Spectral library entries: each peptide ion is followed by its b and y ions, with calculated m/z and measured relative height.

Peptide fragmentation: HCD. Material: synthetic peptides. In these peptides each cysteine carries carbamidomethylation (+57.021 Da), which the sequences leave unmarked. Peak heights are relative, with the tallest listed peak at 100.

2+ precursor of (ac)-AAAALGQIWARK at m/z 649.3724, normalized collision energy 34
(147.113, 2) (y1),(185.092, 47) (b2),(256.129, 100) (b3),(303.214, 5) (y2),(327.166, 85) (b4),(374.251, 8) (y3),(401.240, 1) (y6(2+)),(429.751, 6) (y7(2+)),
(440.250, 11) (b5),(486.293, 11) (y8(2+)),(497.272, 4) (b6),(521.811, 10) (y9(2+)),(557.330, 9) (y10(2+)),(560.330, 16) (y4),(592.849, 7) (y11(2+)),(673.414, 10) (y5),
(738.414, 1) (b8),(801.473, 7) (y6),(858.494, 47) (y7),(971.578, 21) (y8),(1042.616, 15) (y9),(1113.653, 4) (y10)

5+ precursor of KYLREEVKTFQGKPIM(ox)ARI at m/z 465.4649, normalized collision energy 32
(132.102, 9) (y1),(288.203, 5) (y2),(358.710, 100) (y6(2+)),(359.240, 32) (y3),(383.221, 5) (b9(3+)),(392.890, 14) (y10(3+)),(410.222, 5) (b6(2+)),(426.573, 14) (y11(3+)),
(432.243, 9) (b10(3+)),(451.268, 55) (y8(2+)),(459.756, 23) (b7(2+)),(469.271, 14) (y12(3+)),(502.294, 18) (y13(3+)),(506.276, 100) (y4),(515.297, 59) (y9(2+)),(523.803, 14) (b8(2+)),
(545.308, 32) (y14(3+)),(574.327, 9) (b9(2+)),(588.832, 36) (y10(2+)),(619.360, 18) (y5),(639.355, 36) (y11(2+)),(640.356, 14) (y16(3+)),(703.403, 5) (y12(2+)),(716.412, 82) (y6),
(732.405, 5) (y18(3+)),(740.401, 32) (b12(2+)),(819.436, 5) (b6),(918.504, 27) (b7)

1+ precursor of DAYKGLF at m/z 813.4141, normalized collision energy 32
(166.086, 3) (y1),(187.071, 18) (b2),(279.170, 5) (y2),(350.135, 30) (b3),(464.287, 95) (y4),(478.230, 19) (b4),(535.251, 100) (b5),(627.350, 19) (y5),
(648.335, 60) (b6),(698.387, 4) (y6)

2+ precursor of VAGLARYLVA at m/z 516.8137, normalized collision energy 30
(171.113, 51) (b2),(189.123, 23) (y2),(228.134, 20) (b3),(341.218, 5) (b4),(366.214, 12) (b7(2+)),(422.756, 8) (b8(2+)),(568.357, 8) (b6),(621.372, 6) (y5),
(692.409, 36) (y6),(731.420, 18) (b7),(805.493, 6) (y7),(844.504, 62) (b8),(862.515, 100) (y8),(933.552, 42) (y9),(943.572, 8) (b9)

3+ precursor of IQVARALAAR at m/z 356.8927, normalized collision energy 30
(175.119, 15) (y1),(242.150, 6) (b2),(246.156, 2) (y2),(317.193, 7) (y3),(329.211, 2) (y6(2+)),(364.730, 14) (y7(2+)),(414.264, 81) (y8(2+)),(430.277, 5) (y4),
(478.293, 100) (y9(2+)),(501.314, 12) (y5)